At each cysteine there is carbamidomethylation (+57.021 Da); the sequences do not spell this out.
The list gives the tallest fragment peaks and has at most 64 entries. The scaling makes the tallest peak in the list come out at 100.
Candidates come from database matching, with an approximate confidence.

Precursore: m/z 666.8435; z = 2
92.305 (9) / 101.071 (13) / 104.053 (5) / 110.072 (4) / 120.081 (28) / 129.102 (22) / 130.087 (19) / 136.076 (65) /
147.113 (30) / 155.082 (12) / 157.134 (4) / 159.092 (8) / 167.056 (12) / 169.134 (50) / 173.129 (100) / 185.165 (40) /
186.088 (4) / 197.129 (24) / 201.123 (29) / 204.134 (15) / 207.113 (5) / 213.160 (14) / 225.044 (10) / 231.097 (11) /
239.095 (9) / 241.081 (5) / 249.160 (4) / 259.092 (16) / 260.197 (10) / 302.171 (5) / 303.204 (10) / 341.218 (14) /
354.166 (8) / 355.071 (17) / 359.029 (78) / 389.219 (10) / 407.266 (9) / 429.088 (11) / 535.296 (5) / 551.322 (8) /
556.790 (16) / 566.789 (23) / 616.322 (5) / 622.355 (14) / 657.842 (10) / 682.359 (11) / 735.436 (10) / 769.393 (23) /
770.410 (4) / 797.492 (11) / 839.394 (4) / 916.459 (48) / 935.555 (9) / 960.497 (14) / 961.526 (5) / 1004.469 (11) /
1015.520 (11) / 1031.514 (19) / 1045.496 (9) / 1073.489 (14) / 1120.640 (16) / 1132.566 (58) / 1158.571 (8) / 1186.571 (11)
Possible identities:
- YGPVFSFTMVGK, 0.90
Modifications: none; Share of listed intensity explained: 30%; Source protein: Lanosterol 14-alpha demethylase (Cyp51a1, Q8K0C4); Taxon: Mus musculus; Precursor neutral mass: 1331.672 Da; Residues the ladder does not order: Y1-G2, T8-M9
Peak assignments: {"y1": 147.113, "y2": 204.134, "y3": 303.204, "y5": 535.296, "y6": 682.359, "y7": 769.393, "y8": 916.459, "y9": 1015.520, "y10(2+)": 556.790, "b11": 1186.571, "y1-18": 129.102, "y1-17": 130.087, "a11": 1158.571, "prec-18(2+)": 657.842, "Imm-M": 104.053, "Imm-F": 120.081, "Imm-Y": 136.076}

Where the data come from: organism=Mus musculus. Conditions of this sample: strain: MC38; tumor type: colorectal cancer; extract: membrane-enriched fraction. The digesting enzyme was trypsin. Acquired on Q Exactive with HCD.